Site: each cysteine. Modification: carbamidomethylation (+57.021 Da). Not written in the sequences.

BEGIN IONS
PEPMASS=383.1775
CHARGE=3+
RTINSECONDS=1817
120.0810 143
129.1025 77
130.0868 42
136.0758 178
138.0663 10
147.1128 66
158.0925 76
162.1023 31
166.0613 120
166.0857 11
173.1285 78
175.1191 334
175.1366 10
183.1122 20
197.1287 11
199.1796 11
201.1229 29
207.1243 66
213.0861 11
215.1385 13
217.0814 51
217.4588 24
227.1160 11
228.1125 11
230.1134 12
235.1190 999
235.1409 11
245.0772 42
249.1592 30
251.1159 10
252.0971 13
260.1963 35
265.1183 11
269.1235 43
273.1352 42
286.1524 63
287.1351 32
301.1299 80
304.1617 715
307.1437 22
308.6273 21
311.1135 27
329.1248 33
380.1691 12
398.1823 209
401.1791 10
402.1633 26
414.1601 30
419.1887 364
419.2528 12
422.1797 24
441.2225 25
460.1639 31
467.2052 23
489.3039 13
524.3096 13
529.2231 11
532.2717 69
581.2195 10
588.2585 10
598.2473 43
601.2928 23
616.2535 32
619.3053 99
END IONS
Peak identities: 175.1191 y1 +R, 304.1617 y2 +E, 419.1887 y3 +D, 532.2717 y4 +L, 619.3053 y5 +S, 235.1190 b2 +PH, 398.1823 b3 +Y, 529.2231 b4 +M, 265.1183 b4^2+, 616.2535 b5 +S, 308.6273 b5^2+, 158.0925 y1-NH3, 286.1524 y2-H2O, 287.1351 y2-NH3, 401.1791 y3-H2O, 402.1633 y3-NH3, 601.2928 y5-H2O, 380.1691 b3-H2O, 598.2473 b5-H2O, 207.1243 a2, 588.2585 a5, 173.1285 int(SL-CO), 183.1122 int(SL-H2O), 201.1229 int(SL), 217.0814 int(DE-CO), 245.0772 int(DE), 273.1352 int(HY-CO), 301.1299 int(HY), 136.0758 imm Y
Interpretation: PHYMSLDER (confidence 0.99)
Elemental formula: C49H74N14O16S
Calculated monoisotopic mass: 1146.5128 Da
Precursor mass error: -1.8 ppm
Backbone bonds with an ion: 7 of 8
Protein match: Mucin-2 (Fcgbpl1, E9PVG8)
Protein positions: 454-462
Species: Mus musculus

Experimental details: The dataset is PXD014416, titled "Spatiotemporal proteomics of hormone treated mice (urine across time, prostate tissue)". Sample species: Mus musculus. Conditions of this sample: material: prostate; treatment: untreated; time: 8 weeks. Enzymatic digestion was performed using trypsin. Which instrument and fragmentation? Q Exactive and HCD.